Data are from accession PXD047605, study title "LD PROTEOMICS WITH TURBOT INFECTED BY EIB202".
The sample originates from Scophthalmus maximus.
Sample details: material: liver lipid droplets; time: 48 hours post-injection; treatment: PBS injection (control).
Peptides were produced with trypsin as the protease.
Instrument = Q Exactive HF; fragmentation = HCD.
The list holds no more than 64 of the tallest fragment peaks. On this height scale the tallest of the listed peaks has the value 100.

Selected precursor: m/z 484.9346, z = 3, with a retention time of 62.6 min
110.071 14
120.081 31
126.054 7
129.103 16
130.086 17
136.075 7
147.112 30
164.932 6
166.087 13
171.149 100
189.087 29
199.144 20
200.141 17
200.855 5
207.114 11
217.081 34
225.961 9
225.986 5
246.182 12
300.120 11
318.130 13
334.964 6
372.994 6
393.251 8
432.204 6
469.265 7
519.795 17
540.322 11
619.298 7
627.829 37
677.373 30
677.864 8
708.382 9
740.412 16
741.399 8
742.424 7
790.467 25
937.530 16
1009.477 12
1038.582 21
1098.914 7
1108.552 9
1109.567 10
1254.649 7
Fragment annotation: a2 171.149; y10(2+) 627.829; SE internal 217.081; immonium F 120.081; y1 147.112; y5 677.373; SE-CO internal 189.087; y6 790.467; y8 1038.582; b2 199.144; y1-NH3 130.086; y8(2+) 519.795; y1-H2O 129.103; y7 937.530; immonium H 110.071; SET internal 318.130; y2 246.182; y4 540.322; SET-H2O internal 300.120; y3 393.251; y10 1254.649; y7(2+) 469.265; HFF internal 432.204
What it could be: {"VVSETFLHFFVK": "confident, 99%"}
Calculated monoisotopic mass: 1451.7813 Da; Explained intensity: 74%; Bonds covered: 9 of 11; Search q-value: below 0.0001; Observed mass: 1451.782 Da